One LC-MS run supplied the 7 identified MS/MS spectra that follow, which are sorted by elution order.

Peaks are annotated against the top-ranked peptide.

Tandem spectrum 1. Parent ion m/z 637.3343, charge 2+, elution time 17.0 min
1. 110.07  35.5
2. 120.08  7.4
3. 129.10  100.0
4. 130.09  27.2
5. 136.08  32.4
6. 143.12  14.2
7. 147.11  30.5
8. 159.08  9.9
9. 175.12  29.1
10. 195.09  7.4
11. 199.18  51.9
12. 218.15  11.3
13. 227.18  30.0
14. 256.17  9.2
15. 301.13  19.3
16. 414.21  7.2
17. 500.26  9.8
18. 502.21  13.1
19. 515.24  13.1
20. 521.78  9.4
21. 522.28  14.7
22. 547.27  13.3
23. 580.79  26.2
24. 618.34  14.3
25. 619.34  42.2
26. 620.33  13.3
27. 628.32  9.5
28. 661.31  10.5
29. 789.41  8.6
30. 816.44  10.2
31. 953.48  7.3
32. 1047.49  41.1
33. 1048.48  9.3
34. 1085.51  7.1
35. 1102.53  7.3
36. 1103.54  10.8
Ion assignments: y1-H2O = 129.10; a2 = 199.18; y9 = 1047.49; y1 = 147.11; b2 = 227.18; y1-NH3 = 130.09; y10²⁺ = 580.79; y5 = 547.27; y9-H2O²⁺ = 515.24; y6 = 661.31; prec-H2O²⁺ = 628.32; y7 = 789.41
First choice: LLEEKNPESSK
Assignment confidence: secure, 99%
Other candidates: -
Modifications: none

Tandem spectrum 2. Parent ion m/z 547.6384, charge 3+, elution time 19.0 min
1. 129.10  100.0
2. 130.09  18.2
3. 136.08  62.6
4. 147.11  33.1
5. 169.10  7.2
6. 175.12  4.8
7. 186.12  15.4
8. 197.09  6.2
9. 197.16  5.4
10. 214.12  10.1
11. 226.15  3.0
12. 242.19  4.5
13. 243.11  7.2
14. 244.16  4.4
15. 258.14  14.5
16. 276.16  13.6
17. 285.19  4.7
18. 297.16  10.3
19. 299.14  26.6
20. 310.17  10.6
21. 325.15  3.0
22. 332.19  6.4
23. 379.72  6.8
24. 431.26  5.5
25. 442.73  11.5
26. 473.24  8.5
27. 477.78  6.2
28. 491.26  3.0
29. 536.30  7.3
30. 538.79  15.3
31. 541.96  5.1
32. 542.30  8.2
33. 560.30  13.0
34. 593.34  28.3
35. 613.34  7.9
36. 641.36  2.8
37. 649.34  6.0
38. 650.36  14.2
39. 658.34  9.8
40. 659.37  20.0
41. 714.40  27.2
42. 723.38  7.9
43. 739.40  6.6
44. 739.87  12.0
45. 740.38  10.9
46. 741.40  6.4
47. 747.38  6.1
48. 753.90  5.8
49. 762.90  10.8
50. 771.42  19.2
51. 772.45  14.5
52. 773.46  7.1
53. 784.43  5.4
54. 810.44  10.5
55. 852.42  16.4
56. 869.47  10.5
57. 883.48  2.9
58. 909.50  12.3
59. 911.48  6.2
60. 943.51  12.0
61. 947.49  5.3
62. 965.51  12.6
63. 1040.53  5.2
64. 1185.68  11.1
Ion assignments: y1-H2O = 129.10; y1 = 147.11; y10²⁺ = 593.34; y13²⁺ = 714.40; y14²⁺ = 771.42; y1-NH3 = 130.09; a2 = 186.12; y11²⁺ = 650.36; y10 = 1185.68; y14-NH3²⁺ = 762.90; b2 = 214.12; prec-NH3³⁺+i = 542.30; y9-NH3²⁺ = 536.30; NGA internal = 243.11; b2-NH3 = 197.09; prec-NH3³⁺ = 541.96; b4-NH3 = 325.15; y11-H2O²⁺ = 641.36
First choice: VNGANPSEVKEQIKK
Assignment confidence: probable, 90%
Other candidates: -
Modifications: none
Taxon: Nasonia vitripennis
Likely interfering peptide: RKQAEQQLVEVNAK (3+), giving y3 = 332.19; y4 = 431.26; y5 = 560.30; b5 = 613.34; y6 = 659.37; b6 = 741.40; y7 = 772.45

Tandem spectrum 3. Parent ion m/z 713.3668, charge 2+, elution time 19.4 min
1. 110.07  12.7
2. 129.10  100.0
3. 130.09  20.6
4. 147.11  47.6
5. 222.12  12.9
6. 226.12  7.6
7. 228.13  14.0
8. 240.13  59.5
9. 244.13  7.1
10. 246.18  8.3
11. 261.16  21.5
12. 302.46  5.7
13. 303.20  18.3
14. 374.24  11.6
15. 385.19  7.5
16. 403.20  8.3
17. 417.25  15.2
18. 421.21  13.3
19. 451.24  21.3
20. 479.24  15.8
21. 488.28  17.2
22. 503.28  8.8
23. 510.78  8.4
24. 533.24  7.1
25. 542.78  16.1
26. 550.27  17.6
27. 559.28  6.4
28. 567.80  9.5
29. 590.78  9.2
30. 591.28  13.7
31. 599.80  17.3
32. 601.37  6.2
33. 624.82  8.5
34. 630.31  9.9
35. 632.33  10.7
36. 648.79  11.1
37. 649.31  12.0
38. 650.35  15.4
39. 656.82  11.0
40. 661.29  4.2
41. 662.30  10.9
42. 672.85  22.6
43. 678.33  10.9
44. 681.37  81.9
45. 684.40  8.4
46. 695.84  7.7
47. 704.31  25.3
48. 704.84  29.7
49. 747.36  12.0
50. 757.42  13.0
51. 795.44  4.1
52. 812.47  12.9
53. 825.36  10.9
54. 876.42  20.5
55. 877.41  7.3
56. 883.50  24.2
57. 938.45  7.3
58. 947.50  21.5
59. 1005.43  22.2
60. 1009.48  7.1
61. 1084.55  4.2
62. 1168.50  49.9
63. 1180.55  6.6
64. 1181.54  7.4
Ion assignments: y1-H2O = 129.10; prec-CH4SO²⁺ = 681.37; y1 = 147.11; y9-CH4SO = 883.50; y9 = 947.50; a4 = 451.24; y1-NH3 = 130.09; y3 = 303.20; b5 = 550.27; y11²⁺ = 599.80; y5 = 488.28; y10²⁺ = 542.78; b4 = 479.24; y4 = 417.25; b2 = 228.13; y11-NH3²⁺ = 591.28; imm H = 110.07; y12²⁺ = 656.82; b6 = 678.33; b7 = 825.36; y11-CH4SO²⁺ = 567.80; b11²⁺ = 590.78; y12-CH4SO²⁺ = 624.82; y7-CH4SO = 684.40; y10-CH4SO²⁺ = 510.78; y2 = 246.18; b11+i = 1181.54; b8 = 938.45; b5-NH3 = 533.24; b9 = 1009.48; b11 = 1180.55; y6 = 601.37; y10 = 1084.55
First choice: LNNHAQM(ox)IANGVK
Assignment confidence: secure, 99%
Other candidates: -
Modifications: oxidation on M7
Taxon: Nasonia vitripennis
Likely interfering peptide: EKYEEDEELNK (2+), giving y2 = 261.16; y3 = 374.24; b3 = 421.21; y4 = 503.28; y5 = 632.33; y8 = 1005.43; y9 = 1168.50

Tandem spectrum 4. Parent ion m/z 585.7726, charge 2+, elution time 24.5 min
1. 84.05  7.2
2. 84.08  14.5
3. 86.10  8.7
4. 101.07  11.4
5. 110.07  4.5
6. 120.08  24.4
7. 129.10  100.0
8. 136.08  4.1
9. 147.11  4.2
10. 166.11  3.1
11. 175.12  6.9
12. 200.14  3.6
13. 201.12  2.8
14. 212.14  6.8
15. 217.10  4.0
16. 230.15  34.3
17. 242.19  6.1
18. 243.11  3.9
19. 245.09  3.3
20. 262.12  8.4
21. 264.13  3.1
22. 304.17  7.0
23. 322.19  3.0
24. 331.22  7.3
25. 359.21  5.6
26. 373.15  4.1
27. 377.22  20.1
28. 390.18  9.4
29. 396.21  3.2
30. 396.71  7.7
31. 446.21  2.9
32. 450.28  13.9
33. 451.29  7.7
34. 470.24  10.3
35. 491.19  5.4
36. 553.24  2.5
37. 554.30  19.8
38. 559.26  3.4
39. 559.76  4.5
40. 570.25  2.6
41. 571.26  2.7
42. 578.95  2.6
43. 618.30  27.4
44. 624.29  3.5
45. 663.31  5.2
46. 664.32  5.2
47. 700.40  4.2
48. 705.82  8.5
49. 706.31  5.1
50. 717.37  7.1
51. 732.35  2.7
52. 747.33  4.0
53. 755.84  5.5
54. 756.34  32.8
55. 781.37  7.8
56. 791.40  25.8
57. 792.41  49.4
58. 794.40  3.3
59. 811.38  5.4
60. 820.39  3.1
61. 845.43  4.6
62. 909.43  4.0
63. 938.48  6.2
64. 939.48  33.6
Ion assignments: y5 = 618.30; imm F = 120.08; y5-CH4SO = 554.30; imm Q = 101.07; b3 = 390.18; b2 = 262.12; y6 = 781.37; imm Q-NH3 = 84.05; y6-CH4SO = 717.37; y1 = 175.12; y7-CH4SO = 845.43; imm Y = 136.08; b3-NH3 = 373.15; y7 = 909.43; b2-NH3 = 245.09; b4 = 553.24
First choice: FNQYPQAM(ox)R
Assignment confidence: secure, 99%
Other candidates: -
Modifications: oxidation on M8
Taxon: Nasonia vitripennis
Likely interfering peptide: TKFPEDFRK (2+), giving y1 = 147.11; b2 = 230.15; b3 = 377.22; y3 = 450.28; y6 = 791.40; y7 = 938.48

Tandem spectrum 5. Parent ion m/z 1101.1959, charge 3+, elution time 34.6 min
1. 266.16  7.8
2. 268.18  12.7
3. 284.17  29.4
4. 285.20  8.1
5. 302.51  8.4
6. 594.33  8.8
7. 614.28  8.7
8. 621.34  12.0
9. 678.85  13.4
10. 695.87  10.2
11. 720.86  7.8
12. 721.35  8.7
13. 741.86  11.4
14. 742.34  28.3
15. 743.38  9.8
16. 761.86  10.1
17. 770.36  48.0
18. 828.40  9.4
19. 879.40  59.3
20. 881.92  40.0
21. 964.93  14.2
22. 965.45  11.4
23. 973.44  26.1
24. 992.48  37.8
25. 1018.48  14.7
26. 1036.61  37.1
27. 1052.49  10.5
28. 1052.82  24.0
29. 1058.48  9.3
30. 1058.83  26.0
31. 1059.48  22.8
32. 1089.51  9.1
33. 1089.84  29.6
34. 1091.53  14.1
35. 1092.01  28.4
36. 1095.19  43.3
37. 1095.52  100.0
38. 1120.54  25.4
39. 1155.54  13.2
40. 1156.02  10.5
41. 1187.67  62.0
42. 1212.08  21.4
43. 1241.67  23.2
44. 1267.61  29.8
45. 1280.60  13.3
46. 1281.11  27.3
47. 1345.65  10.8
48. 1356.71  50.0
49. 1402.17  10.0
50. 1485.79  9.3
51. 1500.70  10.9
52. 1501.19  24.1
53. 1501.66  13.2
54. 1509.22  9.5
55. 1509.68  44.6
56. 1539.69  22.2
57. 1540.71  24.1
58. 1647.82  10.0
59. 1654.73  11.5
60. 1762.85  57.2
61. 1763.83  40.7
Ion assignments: prec-NH3³⁺ = 1095.52; y7 = 879.40; b15 = 1762.85; b12 = 1356.71; y13²⁺ = 770.36; b26²⁺ = 1509.68; prec-H2O³⁺ = 1095.19; b15²⁺ = 881.92; y8 = 992.48; y10 = 1267.61; y2 = 284.17; y6 = 742.34; b22²⁺+i = 1281.11; y16²⁺ = 973.44; y27³⁺+i = 1058.83; y9 = 1120.54; b26-NH3²⁺ = 1501.19; b11 = 1241.67; b21²⁺ = 1212.08; y16-NH3²⁺ = 964.93; b19²⁺ = 1091.53; b12²⁺ = 678.85; b22²⁺ = 1280.60; b20²⁺ = 1155.54; b2-NH3 = 268.18; b11²⁺ = 621.34; y14 = 1654.73; y12²⁺ = 741.86; b26-H2O²⁺ = 1500.70; y13-NH3²⁺ = 761.86; b14 = 1647.82; y27³⁺ = 1058.48; y5 = 614.28; b2 = 285.20; y2-H2O = 266.16
First choice: KRPIGGQYQNVDQYDGSQFQLHQNSEHK
Assignment confidence: probable, 90%
Other candidates: -
Modifications: none

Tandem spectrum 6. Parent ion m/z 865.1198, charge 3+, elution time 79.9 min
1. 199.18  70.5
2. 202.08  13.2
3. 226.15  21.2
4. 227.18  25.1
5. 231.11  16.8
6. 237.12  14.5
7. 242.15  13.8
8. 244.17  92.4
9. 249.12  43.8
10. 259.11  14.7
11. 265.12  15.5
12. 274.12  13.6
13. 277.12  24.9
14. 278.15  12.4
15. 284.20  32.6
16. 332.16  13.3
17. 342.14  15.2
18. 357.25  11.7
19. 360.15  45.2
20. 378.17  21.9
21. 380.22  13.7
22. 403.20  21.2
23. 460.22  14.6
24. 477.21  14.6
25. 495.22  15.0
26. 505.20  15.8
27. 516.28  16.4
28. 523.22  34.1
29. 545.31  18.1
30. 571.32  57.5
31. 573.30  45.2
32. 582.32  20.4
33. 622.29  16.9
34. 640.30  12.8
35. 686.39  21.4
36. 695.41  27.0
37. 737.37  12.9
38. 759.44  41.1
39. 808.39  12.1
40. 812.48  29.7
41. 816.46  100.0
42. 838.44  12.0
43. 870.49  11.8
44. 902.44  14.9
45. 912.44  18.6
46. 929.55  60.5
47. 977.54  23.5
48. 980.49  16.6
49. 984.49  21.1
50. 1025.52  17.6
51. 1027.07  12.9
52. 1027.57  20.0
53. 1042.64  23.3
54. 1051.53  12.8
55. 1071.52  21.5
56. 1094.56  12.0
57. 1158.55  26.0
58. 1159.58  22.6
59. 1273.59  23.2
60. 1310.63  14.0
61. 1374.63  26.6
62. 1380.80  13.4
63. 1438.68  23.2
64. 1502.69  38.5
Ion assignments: y8 = 816.46; y2 = 244.17; LL-CO internal = 199.18; y9 = 929.55; b3-H2O = 360.15; a2 = 249.12; y7 = 759.44; b4-H2O = 523.22; LLG internal = 284.20; y15²⁺ = 812.48; PKDQLL internal = 695.41; LL internal = 227.18; b2 = 277.12; y18²⁺ = 977.54; y10 = 1042.64; b3 = 378.17; y2-H2O = 226.15; PAYA internal = 403.20; PKDQL internal = 582.32; y19²⁺+i = 1027.57; b5-H2O = 622.29; PAYAI internal = 516.28; TY internal = 265.12; b2-H2O = 259.11; TY-CO internal = 237.12; QL internal = 242.15; y7²⁺ = 380.22; y13-H2O = 1380.80; PAY internal = 332.16; y19²⁺ = 1027.07; b5 = 640.30; y3 = 357.25
First choice: EFTYVSQDPKDQLLLGPAYAIPK
Assignment confidence: secure, 99%
Other candidates: -
Modifications: none
Taxon: Nasonia vitripennis

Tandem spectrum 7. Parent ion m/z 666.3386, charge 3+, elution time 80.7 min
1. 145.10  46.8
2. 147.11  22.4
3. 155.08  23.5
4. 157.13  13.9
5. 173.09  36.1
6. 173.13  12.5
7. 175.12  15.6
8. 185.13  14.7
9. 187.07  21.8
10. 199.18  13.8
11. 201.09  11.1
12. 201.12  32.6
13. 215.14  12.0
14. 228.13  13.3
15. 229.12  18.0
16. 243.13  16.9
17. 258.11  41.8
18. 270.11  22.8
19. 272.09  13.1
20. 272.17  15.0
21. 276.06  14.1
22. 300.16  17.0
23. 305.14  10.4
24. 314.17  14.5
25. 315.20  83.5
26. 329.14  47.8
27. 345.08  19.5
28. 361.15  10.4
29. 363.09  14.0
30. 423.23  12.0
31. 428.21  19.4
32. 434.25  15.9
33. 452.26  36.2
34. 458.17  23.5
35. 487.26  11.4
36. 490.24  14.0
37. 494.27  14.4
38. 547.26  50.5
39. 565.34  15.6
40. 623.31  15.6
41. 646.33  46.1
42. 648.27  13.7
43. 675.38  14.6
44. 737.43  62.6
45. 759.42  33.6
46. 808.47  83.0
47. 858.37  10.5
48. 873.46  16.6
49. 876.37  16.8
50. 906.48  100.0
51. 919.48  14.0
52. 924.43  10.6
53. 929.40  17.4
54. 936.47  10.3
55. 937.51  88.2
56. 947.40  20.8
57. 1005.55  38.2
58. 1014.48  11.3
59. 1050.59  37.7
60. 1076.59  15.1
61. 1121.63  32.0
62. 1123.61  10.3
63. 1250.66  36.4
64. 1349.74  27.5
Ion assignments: y9 = 937.51; y3 = 315.20; y8 = 808.47; y7 = 737.43; a2 = 145.10; y10 = 1050.59; y12 = 1250.66; y4 = 452.26; b2 = 173.09; y2-NH3 = 201.12; y11 = 1121.63; y13 = 1349.74; b2-H2O = 155.08; b3-H2O = 270.11; y1 = 147.11; b9 = 947.40; DC(cam)S-H2O internal = 345.08; VE internal = 229.12; b9-H2O = 929.40; VEA internal = 300.16; LE internal = 243.13; b8 = 876.37; y4-H2O = 434.25; y5 = 565.34; AL internal = 185.13; y13²⁺ = 675.38; EAL internal = 314.17; DC(cam) internal = 276.06; DC(cam)S internal = 363.09; y9-H2O = 919.48; AL-CO internal = 157.13; b6 = 648.27; TL internal = 215.14; ATLH internal = 423.23; EA internal = 201.09; b8-H2O = 858.37; C(cam)SI internal = 361.15
First choice: ATDC(cam)SIVEALEAATLHPAK
Assignment confidence: secure, 99%
Other candidates: -
Modifications: carbamidomethylation on C4
Taxon: Nasonia vitripennis

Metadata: Species: Nasonia vitripennis. The digest was prepared with trypsin. Spectrometer: Q Exactive HF.